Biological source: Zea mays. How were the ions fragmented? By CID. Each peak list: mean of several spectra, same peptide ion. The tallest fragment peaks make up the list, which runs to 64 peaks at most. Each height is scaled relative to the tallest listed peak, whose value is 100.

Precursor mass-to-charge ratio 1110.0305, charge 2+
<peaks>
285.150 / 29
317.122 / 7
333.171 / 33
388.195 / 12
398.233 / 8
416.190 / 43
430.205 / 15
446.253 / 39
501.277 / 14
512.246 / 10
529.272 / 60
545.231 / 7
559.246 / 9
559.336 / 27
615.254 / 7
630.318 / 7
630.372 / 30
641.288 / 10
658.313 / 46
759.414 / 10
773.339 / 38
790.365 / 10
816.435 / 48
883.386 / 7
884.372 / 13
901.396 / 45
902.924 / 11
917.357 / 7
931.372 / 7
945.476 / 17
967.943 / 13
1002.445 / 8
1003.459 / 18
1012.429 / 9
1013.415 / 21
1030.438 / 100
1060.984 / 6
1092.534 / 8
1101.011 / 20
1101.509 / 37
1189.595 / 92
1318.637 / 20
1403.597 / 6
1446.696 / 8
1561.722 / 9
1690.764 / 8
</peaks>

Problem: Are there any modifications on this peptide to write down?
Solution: Negative.

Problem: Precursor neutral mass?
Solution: Mass (neutral) 2218.046 Da, computed as (m/z − 1.00728) × 2.

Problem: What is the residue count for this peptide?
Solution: 20 residues in total.

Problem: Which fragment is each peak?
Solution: y3 (333.171) | y4 (446.253) | y5 (559.336) | y6 (630.372) | y7 (759.414) | y8 (816.435) | y9 (945.476) | y10 (1092.534) | y11 (1189.595) | y12 (1318.637) | y13 (1446.696) | y14 (1561.722) | y15 (1690.764) | y17(2+) (967.943) | y18(2+) (1003.459) | b3 (285.150) | b4 (416.190) | b5 (529.272) | b6 (658.313) | b7 (773.339) | b8 (901.396) | b9 (1030.438) | b12 (1403.597) | b5-NH3 (512.246) | b6-NH3 (641.288) | b8-H2O (883.386) | b8-NH3 (884.372) | b9-H2O (1012.429) | b9-NH3 (1013.415) | a4 (388.195) | a5 (501.277) | a6 (630.318) | a9 (1002.445) | precursor-H2O(2+) (1101.011) | precursor-NH3(2+) (1101.509) | internal NAM (317.122) | internal NAMI (430.205)

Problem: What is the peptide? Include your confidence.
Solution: VNAMIEDQEPFEGEALLDAK 0.99

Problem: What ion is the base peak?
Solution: The annotation at m/z 1030.438 is b9, which stands for the first 9 residues (VNAMIEDQE), charge 1+.

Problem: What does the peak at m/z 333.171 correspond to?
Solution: Ion y3 is the peak at m/z 333.171: the last 3 residues (DAK), charge 1+.